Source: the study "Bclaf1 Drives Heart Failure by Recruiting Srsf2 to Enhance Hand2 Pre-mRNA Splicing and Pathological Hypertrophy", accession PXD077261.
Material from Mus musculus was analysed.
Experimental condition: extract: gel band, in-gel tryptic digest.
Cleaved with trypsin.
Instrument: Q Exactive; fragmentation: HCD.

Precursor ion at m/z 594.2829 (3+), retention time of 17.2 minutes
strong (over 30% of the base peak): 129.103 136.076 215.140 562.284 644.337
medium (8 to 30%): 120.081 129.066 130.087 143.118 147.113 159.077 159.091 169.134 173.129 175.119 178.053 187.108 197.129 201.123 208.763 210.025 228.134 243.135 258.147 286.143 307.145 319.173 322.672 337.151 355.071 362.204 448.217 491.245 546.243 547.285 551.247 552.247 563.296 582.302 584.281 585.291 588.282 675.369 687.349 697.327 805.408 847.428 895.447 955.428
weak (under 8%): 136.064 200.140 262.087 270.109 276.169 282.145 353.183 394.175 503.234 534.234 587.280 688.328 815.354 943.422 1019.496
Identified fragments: 147.113 y1; 362.204 y3; 491.245 y4; 562.284 y5; 675.369 y6; 895.447 y8; 129.066 b2; 815.354 b8; 943.422 b10; 129.103 y1-H2O; 130.087 y1-NH3; 258.147 y2-NH3; 353.183 b4-H2O; 588.282 precursor-H2O³⁺; 136.076 imm Y
Peptide: AGLEQGSD[+57.0215]AGYLAESQK
Est. probability: 0.40
Runners-up: AGLE[+57.0215]QGSDAGYLAESQK (prob. 0.15); [+57.0215]-AGLEQGSDAGYLAESQK (prob. 0.05)
These differ only in where the modification sits.
Measured neutral mass: 1779.827 Da